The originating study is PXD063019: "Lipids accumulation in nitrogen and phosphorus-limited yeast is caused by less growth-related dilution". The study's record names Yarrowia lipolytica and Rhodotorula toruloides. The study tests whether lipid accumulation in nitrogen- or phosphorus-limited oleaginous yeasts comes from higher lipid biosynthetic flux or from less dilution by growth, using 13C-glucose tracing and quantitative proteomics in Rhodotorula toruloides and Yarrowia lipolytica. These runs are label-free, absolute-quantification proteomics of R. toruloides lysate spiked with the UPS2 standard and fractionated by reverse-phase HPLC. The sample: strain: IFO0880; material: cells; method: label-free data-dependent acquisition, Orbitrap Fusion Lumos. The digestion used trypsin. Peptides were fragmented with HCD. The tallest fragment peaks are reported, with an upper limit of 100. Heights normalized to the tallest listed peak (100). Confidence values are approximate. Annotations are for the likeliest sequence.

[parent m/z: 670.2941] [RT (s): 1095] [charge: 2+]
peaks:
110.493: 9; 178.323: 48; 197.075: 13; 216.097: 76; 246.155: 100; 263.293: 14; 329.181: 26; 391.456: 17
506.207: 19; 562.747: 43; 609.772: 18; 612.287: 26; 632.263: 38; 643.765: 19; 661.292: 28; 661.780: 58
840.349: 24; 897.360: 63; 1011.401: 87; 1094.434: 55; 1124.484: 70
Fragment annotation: y(2) +AR 246.155 | y(5) +HND 612.287 | y(6) +C(nem) 840.349 | y(7) +G 897.360 | y(8) +N 1011.401 | y(8) 2+ 506.207 | y(9) +L 1124.484 | y(9) 2+ 562.747 | b(2) +SQ 216.097 | b(3) +L 329.181 | b(9) 1094.434 | p-H2O 2+ 661.292 | p-NH3 2+ 661.780
Interpretation: SQLNGC(nem)HNDAR
Estimated probability: 99%
Elemental formula: C52H82N20O20S | Monoisotopic mass: 1338.5735 Da | Share of listed intensity explained: 79% | Backbone bonds with an ion: 6 of 10 | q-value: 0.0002